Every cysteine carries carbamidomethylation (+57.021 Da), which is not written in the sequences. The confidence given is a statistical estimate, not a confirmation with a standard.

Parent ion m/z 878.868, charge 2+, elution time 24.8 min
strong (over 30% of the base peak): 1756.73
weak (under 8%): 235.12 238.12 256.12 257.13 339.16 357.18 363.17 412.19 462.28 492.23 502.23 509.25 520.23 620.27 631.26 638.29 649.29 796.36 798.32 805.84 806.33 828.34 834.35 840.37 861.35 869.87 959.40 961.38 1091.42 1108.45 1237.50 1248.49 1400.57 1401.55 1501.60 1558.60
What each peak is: 412.19: y4 | 509.25: y5 | 638.29: y6 | 798.32: y7 | 961.38: y8 | 1108.45: y9 | 1237.50: y10 | 1400.57: y11 | 1501.60: y12 | 1558.60: y13 | 828.34: y14 2+ | 256.12: b3 | 357.18: b4 | 520.23: b5 | 649.29: b6 | 796.36: b7 | 959.40: b8 | 1248.49: b10 | 805.84: b13 2+ | 834.35: b14 2+ | 257.13: y3-H2O | 620.27: y6-H2O | 1091.42: y9-NH3 | 238.12: b3-H2O | 339.16: b4-H2O | 502.23: b5-H2O | 631.26: b6-H2O | 869.87: precursor-H2O 2+ | 1756.73: precursor | 363.17: internal PHQ
First choice: TPGTYEFYCEPHQGA (very high)
Matched intensity: 94% | Bond coverage: 13 of 14 | Observed mass: 1755.721 Da | Specificity: one end was not made by the enzyme | Residues the ladder does not order: H12-Q13

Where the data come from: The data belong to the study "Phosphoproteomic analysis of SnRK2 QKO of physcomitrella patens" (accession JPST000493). The study looks for phosphoproteins that act downstream of SnRK2 protein kinases in abscisic acid (ABA) signalling in the moss Physcomitrella patens. Phosphoproteomes of a SnRK2 quadruple knockout mutant were measured by label-free LC-MS/MS, presumably alongside wild type. Experimental condition: organism: Physcomitrella patens. Digestion protease: trypsin. Spectra from TripleTOF 5600.